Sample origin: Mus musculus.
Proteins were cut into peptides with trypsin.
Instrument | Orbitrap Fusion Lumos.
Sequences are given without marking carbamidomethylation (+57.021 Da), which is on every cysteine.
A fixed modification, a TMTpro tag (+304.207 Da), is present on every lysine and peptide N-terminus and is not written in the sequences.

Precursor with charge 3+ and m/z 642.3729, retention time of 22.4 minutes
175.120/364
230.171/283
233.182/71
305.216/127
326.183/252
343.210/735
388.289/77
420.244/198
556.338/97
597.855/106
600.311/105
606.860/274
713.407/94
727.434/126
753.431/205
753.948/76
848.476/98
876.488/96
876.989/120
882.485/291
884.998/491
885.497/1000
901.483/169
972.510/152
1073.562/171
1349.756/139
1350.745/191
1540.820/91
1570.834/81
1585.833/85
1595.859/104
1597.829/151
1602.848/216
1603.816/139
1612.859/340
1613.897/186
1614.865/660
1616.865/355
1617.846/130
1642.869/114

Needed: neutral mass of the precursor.
Taking the proton mass 1.00728 off the m/z and then multiplying by 3 gives 1924.097 Da.

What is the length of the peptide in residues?
Its length is 12 residues.

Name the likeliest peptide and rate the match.
DKTASTIQEPAR
Reliability: 99%

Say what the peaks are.
175.120 -> y1; 305.216 -> whole tag; 326.183 -> y3-NH3; 343.210 -> y3; 420.244 -> b1; 556.338 -> b5^2; 597.855 -> b6-H2O^2; 600.311 -> y5; 606.860 -> b6^2; 713.407 -> y6; 727.434 -> b8^2; 753.431 -> y11^2; 901.483 -> y8; 972.510 -> y9; 1073.562 -> y10

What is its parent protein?
Uncharacterized protein C6orf47 homolog (D17h6s53e, Q9Z1R4), residues 93 to 104.

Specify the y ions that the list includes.
y1, y3, y5, y6, y8, y9, y10 and y11.

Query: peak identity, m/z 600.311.
The annotation at m/z 600.311 is y5, which stands for the last 5 residues (QEPAR), charge 1+.